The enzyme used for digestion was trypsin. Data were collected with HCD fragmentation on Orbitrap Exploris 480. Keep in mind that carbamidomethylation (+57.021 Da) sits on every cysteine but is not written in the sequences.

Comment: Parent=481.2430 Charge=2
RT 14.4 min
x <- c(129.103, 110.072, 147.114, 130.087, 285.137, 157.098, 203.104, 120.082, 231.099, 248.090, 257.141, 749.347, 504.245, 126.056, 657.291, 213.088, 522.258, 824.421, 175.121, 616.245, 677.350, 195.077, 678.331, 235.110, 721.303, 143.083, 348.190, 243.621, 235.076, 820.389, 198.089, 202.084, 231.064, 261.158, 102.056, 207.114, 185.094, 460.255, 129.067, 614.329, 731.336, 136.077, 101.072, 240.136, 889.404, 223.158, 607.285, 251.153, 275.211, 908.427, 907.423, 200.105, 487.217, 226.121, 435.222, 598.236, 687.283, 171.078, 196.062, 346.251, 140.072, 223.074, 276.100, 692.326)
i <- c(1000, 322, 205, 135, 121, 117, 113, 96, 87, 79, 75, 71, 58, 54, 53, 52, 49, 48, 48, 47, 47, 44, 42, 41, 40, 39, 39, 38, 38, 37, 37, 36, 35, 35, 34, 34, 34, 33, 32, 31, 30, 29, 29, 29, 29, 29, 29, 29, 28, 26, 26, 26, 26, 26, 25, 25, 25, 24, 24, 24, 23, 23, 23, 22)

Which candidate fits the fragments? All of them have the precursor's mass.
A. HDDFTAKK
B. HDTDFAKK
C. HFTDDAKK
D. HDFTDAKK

C
b and y ion matches: 6 for A, 6 for B, 8 for C and 6 for D.

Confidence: high
Ion assignments:
ion	m/z
imm(H)	110.072
imm(F)	120.082
y(1)-H2O	129.103
y(1)-NH3	130.087
y(1)	147.114
a(2)	257.141
y(2)	275.211
b(2)	285.137
y(3)	346.251
b(5)-H2O	598.236
b(5)	616.245
y(6)	677.350
b(6)	687.283
y(7)	824.421